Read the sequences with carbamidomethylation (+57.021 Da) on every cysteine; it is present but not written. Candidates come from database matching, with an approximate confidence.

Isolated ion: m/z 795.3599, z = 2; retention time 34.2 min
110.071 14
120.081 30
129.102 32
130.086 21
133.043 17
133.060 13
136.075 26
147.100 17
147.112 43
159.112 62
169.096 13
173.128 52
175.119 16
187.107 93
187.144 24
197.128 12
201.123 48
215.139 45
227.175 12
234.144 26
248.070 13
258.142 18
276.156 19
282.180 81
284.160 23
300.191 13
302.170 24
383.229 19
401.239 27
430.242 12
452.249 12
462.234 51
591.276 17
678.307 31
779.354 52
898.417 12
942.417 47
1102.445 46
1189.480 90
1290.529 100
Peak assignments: 147.112 -> y1 +K, 276.156 -> y2 +E, 462.234 -> y3 +W, 591.276 -> y4 +E, 678.307 -> y5 +S, 779.354 -> y6 +T, 942.417 -> y7 +Y, 1102.445 -> y8 +C, 1189.480 -> y9 +S, 1290.529 -> y10 +T, 187.107 -> b2 +VS, 300.191 -> b3 +I, 401.239 -> b4 +T, 129.102 -> y1-18, 130.086 -> y1-17, 258.142 -> y2-18, 169.096 -> b2-18, 282.180 -> b3-18, 383.229 -> b4-18, 159.112 -> a2, 173.128 -> internal SI-28, 187.144 -> internal IT-28, 197.128 -> internal IT-18, 201.123 -> internal SI, 215.139 -> internal IT, 248.070 -> internal SC, 284.160 -> internal SIT-18, 302.170 -> internal SIT, 133.043 -> immonium C(cam), 136.075 -> immonium Y
Proposed peptide: VSITSCYTSEWEK - near certain
Modified residues: only the fixed ones | Elemental formula: C69H104N16O25S | Calculated monoisotopic mass: 1588.7079 Da | Cleavages seen: 11 of 12 | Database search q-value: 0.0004 | Order not shown by the fragments: V1-S2

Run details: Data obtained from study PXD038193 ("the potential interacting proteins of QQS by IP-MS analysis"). The sample was taken from Arabidopsis thaliana. The sample: material: anthers; time: flower stage 12-15; genotype: QQS overexpression (35S:QQS-GFP); extract: anti-GFP immunoprecipitation. The protease used was trypsin. Fragmentation was carried out by HCD, with LTQ as the instrument.